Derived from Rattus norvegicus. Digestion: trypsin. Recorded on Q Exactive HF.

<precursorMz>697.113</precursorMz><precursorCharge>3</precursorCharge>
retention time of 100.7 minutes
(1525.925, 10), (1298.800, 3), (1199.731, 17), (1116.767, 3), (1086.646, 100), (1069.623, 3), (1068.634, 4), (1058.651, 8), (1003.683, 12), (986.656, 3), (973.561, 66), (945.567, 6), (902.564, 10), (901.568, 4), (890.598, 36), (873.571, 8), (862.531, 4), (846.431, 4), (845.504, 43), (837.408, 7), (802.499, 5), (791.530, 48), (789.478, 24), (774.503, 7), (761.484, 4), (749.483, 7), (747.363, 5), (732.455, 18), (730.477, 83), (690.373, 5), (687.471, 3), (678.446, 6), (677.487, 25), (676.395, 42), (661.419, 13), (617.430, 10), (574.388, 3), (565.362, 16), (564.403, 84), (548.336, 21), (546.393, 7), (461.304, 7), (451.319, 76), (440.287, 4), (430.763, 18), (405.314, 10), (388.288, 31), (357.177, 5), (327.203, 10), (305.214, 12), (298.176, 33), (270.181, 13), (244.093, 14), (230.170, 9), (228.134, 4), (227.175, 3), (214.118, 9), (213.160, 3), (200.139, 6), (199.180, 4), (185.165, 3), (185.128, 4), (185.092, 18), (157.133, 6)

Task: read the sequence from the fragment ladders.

A neutral mass of 2088.317 Da follows from the precursor at m/z 697.113 with charge 3+.

y-ion ladder, read starting at the C-terminus, from H2O plus a proton (19.018):
y1 451.319: +432.301 = K(+304.21)
y2 564.403: +113.084 = L/I
y3 677.487: +113.084 = L/I
y4 791.530: +114.043 = N
y5 890.598: +99.068 = V
y6 1003.683: +113.085 = L/I
y7 1116.767: +113.084 = L/I
Gap between the last y ion and the whole peptide (MH+): 972.56 = residues left unassigned

Reading the b ions from the N-terminus, with a proton (1.007) as the start:
b2 185.092: +184.085 = perhaps P + S (order unknown)
b3 298.176: +113.084 = L/I
b4 730.477: +432.301 = K(+304.21)
b5 845.504: +115.027 = D
b6 973.561: +128.057 = Q
b7 1086.646: +113.085 = L/I
b8 1199.731: +113.085 = L/I
b9 1298.800: +99.069 = V
b11 1525.925: +227.125 = perhaps A + R, or L/I + N, or Q + V (order unknown)
Beyond the last b ion, up to the whole peptide (MH+, less water): 545.39 = perhaps K(+304.21) + L/I (order unknown)

The steps fix [gap 184.085]LK(tmtpro)DQLLVNLLK(tmtpro), where a mass stands for residues that they leave open. I and L are not distinguished.

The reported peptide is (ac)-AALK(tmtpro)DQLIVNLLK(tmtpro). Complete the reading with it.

184.085 Da is (ac)-AA, whose residues add up to 184.085.
Its calculated mass is 2088.317 Da, and the precursor gives 2088.317.

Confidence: 0.99
Labelled peaks:
157.13,int. AL-CO
185.09,b2
185.13,int. AL
185.17,int. IV-CO
199.18,int. LI-CO
200.14,int. NL-CO
213.16,int. IV
214.12,int. VN
227.18,int. LI
228.13,int. NL
244.09,int. DQ
270.18,a3
298.18,b3
305.21,whole tag
327.20,int. IVN
357.18,int. DQL
440.29,int. LIVN
451.32,y1
546.39,y2-H2O
548.34,int. K(tmtpro)D
564.40,y2
617.43,int. ALK(tmtpro)
661.42,int. LK(tmtpro)D
676.40,int. K(tmtpro)DQ
677.49,y3
730.48,b4
732.46,int. ALK(tmtpro)D
774.50,y4-NH3
789.48,int. LK(tmtpro)DQ
791.53,y4
845.50,b5
873.57,y5-NH3
890.60,y5
945.57,a6
973.56,b6
986.66,y6-NH3
1003.68,y6
1058.65,a7
1068.63,b7-H2O
1069.62,b7-NH3
1086.65,b7
1116.77,y7
1199.73,b8
1298.80,b9
1525.93,b11